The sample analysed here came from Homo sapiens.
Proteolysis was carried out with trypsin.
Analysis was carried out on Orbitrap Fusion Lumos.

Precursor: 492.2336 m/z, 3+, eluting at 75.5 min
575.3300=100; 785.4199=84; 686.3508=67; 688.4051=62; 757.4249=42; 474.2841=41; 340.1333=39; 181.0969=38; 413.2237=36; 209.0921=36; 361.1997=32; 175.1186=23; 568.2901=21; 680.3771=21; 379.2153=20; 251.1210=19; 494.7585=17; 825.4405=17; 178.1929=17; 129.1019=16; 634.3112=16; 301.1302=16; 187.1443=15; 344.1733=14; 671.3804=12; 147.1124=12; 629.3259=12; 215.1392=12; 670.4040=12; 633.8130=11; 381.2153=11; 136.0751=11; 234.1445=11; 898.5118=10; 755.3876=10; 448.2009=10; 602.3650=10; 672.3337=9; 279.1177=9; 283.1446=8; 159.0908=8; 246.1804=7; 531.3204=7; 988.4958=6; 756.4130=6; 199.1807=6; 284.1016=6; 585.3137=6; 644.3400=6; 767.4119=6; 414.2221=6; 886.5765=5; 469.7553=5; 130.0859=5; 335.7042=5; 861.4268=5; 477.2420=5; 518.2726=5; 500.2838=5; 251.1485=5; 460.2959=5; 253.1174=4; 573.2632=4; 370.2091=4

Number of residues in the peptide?
12 residues long.

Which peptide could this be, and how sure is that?
[Gln->pyro-Glu]-QPMFYHLGHFSK, probability 99%

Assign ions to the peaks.
129.1019 y1-H2O | 130.0859 y1-NH3 | 136.0751 immonium Y | 147.1124 y1 | 181.0969 a2 | 209.0921 b2 | 234.1445 y2 | 340.1333 b3 | 381.2153 y3 | 413.2237 y7(2+) | 448.2009 int(FYH) | 494.7585 y8(2+) | 518.2726 y4 | 568.2901 y9(2+) | 633.8130 y10(2+) | 634.3112 y10(2+)+i | 825.4405 y7 | 988.4958 y8
Probably mixed in: ITREEGVLTLWR/3 at m/z 491.61, with 175.1186 y1 | 215.1392 b2 | 361.1997 y2 | 474.2841 y3 | 500.2838 b4 | 575.3300 y4 | 629.3259 b5 | 686.3508 b6 | 785.4199 b7